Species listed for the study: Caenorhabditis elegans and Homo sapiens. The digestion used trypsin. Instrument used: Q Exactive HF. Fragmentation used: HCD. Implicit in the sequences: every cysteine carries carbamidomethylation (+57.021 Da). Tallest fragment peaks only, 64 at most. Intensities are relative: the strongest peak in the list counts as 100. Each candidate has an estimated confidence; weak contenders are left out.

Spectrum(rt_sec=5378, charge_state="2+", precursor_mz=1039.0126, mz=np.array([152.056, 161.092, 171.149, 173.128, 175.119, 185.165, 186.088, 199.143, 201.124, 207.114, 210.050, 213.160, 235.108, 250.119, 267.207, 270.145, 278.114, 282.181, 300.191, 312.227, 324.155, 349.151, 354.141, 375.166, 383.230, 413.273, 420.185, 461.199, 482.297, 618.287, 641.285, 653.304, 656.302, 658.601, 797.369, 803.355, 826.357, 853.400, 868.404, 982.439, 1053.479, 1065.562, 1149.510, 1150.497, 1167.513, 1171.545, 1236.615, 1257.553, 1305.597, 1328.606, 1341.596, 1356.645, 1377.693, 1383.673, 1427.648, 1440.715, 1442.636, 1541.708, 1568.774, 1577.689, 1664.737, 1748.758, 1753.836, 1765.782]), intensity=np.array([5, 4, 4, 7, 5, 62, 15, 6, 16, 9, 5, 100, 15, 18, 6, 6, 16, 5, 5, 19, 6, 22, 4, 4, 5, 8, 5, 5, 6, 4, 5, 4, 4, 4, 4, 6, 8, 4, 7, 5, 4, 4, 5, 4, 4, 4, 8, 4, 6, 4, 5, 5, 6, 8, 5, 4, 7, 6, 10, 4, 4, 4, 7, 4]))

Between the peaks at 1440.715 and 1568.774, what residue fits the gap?
It works out to 128.059, which fits glutamine (Q) (residue mass 128.059).

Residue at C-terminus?
Alanine, written A.

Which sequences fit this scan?
IVVTSSNAGVHGNFGQANYAA [0.99]

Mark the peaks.
y2 (161.092), y3 (324.155), y11 (1149.510), y13 (1305.597), y13²⁺ (653.304), y16 (1577.689), y17 (1664.737), y18 (1765.782), b2 (213.160), b3 (312.227), b4 (413.273), b11 (1065.562), b13 (1236.615), b15 (1440.715), b16 (1568.774), b18 (1753.836), y4-H2O (420.185), y18-NH3 (1748.758), b5-H2O (482.297), a2 (185.165), internal VV-CO (171.149), internal VT-CO (173.128), internal NA (186.088), internal VV (199.143), internal VT (201.124), internal YA-CO (207.114), internal YA (235.108), internal NY-CO (250.119), internal NY (278.114), internal VVT-H2O (282.181), internal VVT (300.191), internal ANY (349.151)

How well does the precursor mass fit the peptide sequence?
The m/z should be 1039.0085 in theory, so the error is +3.9 ppm.

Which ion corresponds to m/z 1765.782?
m/z: 1765.782 | Ion: y18 | Description: the last 18 residues (TSSNAGVHGNFGQANYAA), charge 1+

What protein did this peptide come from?
SCP2 domain-containing protein (dhs-28, Q21481, Caenorhabditis elegans), residues 144 to 164.